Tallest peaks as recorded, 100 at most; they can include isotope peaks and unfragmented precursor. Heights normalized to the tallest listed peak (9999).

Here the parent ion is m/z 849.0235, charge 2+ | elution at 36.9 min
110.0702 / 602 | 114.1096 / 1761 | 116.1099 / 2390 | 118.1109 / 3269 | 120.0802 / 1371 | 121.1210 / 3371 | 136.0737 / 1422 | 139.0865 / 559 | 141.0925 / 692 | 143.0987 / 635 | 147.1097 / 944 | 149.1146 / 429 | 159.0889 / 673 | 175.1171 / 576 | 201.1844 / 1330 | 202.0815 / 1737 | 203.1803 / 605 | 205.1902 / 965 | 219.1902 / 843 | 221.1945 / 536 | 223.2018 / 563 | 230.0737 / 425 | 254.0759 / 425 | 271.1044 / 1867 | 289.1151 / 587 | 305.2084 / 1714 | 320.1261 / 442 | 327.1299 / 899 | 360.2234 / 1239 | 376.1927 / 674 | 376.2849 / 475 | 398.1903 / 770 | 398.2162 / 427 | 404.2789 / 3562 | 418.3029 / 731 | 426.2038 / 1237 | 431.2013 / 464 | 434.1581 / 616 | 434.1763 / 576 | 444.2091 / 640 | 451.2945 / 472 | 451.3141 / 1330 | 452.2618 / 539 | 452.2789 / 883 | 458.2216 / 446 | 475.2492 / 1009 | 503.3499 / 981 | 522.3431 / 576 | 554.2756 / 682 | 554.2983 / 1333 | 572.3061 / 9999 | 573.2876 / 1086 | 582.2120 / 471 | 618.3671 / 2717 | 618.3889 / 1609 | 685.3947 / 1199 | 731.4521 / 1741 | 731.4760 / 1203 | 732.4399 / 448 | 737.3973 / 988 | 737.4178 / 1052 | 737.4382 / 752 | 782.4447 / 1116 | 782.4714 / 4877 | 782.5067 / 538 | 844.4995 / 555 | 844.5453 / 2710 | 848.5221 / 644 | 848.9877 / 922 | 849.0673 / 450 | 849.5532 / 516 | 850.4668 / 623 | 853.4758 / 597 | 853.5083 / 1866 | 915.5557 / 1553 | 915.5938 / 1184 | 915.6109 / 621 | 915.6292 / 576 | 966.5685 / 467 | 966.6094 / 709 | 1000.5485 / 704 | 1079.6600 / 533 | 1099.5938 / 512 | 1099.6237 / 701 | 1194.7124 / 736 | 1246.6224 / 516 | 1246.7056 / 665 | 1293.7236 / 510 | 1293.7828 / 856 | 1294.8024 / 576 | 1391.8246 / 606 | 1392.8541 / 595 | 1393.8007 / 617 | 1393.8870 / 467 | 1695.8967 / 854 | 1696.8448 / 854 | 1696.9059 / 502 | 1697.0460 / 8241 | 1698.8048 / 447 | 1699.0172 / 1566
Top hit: (itraq8)-VVDLLAPYAK(itraq8), probability 99%
Elemental formula: C66[13C]14H133N17[15N]2O20 | Share of listed intensity explained: 39% | Cleavages seen: 7 of 9 | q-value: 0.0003 | Order not shown by the fragments: P7-A9
Ion assignments: tag reporter at 114.1096 | tag reporter at 116.1099 | tag reporter at 118.1109 | tag reporter at 121.1210 | Imm-Y at 136.0737 | a1 at 376.2849 | b1 at 404.2789 | y1 at 451.3141 | b2 at 503.3499 | b3 at 618.3671 | b4 at 731.4521 | y4 at 782.4714 | b5 at 844.5453 | y5 at 853.5083 | b6 at 915.5938 | y6 at 966.6094 | y7 at 1079.6600 | y8 at 1194.7124 | y9 at 1293.7828 | parent at 1697.0460

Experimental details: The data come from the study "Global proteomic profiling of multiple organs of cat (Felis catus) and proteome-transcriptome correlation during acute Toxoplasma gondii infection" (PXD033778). Derived from Felis catus. Experimental condition: time: 7 days post-infection. The protease used was trypsin. MS used: TripleTOF 5600.